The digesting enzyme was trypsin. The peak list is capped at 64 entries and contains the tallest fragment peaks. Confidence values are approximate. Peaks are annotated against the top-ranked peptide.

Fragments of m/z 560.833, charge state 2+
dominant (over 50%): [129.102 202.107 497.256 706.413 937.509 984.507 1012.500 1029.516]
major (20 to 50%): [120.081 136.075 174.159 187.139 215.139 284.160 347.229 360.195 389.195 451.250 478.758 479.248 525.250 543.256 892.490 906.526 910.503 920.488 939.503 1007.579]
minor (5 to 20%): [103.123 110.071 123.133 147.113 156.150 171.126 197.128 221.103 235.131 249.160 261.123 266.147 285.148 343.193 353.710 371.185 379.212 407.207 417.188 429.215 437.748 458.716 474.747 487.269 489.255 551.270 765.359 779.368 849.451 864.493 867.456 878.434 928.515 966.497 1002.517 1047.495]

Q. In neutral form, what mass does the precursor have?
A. The expression (m/z − 1.00728) × 2 evaluates to 1119.651 Da.

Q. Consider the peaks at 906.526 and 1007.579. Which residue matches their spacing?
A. That is a gap of 101.053, so it matches threonine (T) (residue mass 101.048).

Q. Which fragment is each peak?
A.
129.102  y1-H2O
136.075  imm Y
147.113  y1
197.128  b2-H2O
215.139  b2
284.160  b3-H2O
347.229  y3
353.710  y6(2+)
706.413  y6
906.526  y8
1007.579  y9

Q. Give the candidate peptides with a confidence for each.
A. ITSLPYVSLK
Certainty: secure, 99%

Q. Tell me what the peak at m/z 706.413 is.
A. That's y6 at m/z 706.413, in other words the last 6 residues (PYVSLK), charge 1+.

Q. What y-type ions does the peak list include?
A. y1, y3, y6, y8 and y9.

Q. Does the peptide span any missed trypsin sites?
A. There are none.

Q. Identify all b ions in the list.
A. b2.